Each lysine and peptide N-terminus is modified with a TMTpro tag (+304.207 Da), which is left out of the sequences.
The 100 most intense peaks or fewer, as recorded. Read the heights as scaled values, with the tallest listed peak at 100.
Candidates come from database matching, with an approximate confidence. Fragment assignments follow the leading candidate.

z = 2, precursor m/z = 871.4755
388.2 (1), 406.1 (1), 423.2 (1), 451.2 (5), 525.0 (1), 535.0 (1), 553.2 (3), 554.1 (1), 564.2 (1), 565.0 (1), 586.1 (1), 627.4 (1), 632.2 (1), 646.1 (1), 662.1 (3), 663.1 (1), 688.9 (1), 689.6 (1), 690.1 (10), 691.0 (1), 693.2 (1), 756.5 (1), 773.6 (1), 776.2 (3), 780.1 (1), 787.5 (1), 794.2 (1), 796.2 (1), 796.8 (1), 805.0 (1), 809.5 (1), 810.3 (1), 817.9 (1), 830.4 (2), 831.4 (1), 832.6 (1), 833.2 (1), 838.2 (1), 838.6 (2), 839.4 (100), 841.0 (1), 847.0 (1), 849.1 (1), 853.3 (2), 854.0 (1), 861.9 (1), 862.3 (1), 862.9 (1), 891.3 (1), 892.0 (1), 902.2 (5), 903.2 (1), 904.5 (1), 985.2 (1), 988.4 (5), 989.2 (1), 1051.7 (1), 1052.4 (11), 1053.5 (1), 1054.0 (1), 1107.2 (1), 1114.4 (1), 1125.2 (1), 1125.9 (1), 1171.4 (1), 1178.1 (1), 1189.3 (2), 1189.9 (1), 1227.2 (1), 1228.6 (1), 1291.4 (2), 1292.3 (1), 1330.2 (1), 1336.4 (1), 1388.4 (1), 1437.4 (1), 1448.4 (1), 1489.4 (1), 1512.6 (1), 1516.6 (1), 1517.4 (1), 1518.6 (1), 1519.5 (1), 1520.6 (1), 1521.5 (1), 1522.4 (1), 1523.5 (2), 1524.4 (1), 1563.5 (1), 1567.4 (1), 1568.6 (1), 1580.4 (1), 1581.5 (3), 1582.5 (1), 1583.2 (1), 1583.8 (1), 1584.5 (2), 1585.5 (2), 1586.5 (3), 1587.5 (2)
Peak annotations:
451.2	y1
1052.4	y6
553.2	b2
690.1	b3
902.2	b5
662.1	a3
554.1	b2 13C
691.0	b3 13C
903.2	b5 13C
1053.5	y6 13C
Proposed sequence: TFHPDM(+15.99)EIK, confident
Calculated monoisotopic mass: 1740.9366 Da; Precursor error: -0.1 ppm; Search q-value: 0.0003; Measured neutral mass: 1740.936 Da; Order not fixed by the main ion series: T1-F2, P4-D5, M6-I8

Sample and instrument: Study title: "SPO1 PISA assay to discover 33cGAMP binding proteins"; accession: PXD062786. organism=Bacillus phage SPO1. The study asks which proteins in Bacillus phage SPO1-infected cell lysate bind the bacterial immune signal 3′3′-cGAMP, as part of discovering the anti-CBASS protein Acb4. Lysates were incubated with buffer, 3′3′-cGAMP or 3′3′-cGG, heated across a temperature gradient, and the soluble proteins were compared by TMT-multiplexed proteome integral solubility alteration (PISA) proteomics. The sample: material: phage-infected cell lysate; extract: soluble protein after heat treatment (PISA); multiplexed conditions: buffer control, 3′3′-cGAMP 200 µM, 3′3′-cGG 200 µM; heat gradient 48–58 °C. Proteins were digested with trypsin. Run on Orbitrap Eclipse, fragmented with CID. Expect fragment mass errors of up to 0.5 m/z.